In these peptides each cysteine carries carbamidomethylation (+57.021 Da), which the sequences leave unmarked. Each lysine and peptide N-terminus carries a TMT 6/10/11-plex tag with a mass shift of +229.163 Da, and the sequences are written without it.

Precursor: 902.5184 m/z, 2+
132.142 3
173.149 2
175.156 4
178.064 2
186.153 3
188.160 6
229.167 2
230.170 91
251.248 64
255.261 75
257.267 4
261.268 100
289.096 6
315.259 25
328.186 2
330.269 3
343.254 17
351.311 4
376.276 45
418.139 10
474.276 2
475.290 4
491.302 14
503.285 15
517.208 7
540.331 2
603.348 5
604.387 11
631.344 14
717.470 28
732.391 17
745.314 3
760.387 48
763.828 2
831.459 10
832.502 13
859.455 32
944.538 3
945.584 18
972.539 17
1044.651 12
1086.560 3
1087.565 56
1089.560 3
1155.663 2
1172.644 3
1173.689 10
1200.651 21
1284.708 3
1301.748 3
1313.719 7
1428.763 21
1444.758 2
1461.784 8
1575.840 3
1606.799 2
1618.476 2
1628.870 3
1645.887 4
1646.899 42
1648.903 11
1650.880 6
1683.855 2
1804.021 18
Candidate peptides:
1) ICQEVLDLLDK	near certain
Mods: only the fixed ones
Formula: C74[13C]8H140N16[15N]2O24S
Precursor mass error: +0.3 ppm
Matched intensity: 62%
Cleavages seen: 10 of 10
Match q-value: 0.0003
From protein: 14-3-3 protein epsilon (MGAL_10B073787, A0A8B6CCD5)
Protein positions: 101-111
Precursor neutral mass: 1803.022 Da
Identified fragments:
y1: 376.276
y2: 491.302
y3: 604.387
y4: 717.470
y5: 832.502
y6: 945.584
y7: 1044.651
y8: 1173.689
y9: 1301.748
y10: 1461.784
b1: 343.254
b2: 503.285
b3: 631.344
b4: 760.387
b5: 859.455
b6: 972.539
b7: 1087.565
b8: 1200.651
b10: 1428.763
y2-NH3: 474.276
y10-NH3: 1444.758
a1: 315.259
a2: 475.290
a3: 603.348
a4: 732.391
a5: 831.459
a6: 944.538
parent: 1804.021
CQ internal: 289.096
VLD internal: 328.186
CQE internal: 418.139
CQEV internal: 517.208
whole tag: 230.170

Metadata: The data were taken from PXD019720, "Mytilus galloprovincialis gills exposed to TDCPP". This sample is of Mytilus galloprovincialis origin. Peptides were produced with trypsin as the protease. For these measurements the instrument was LTQ Orbitrap Elite.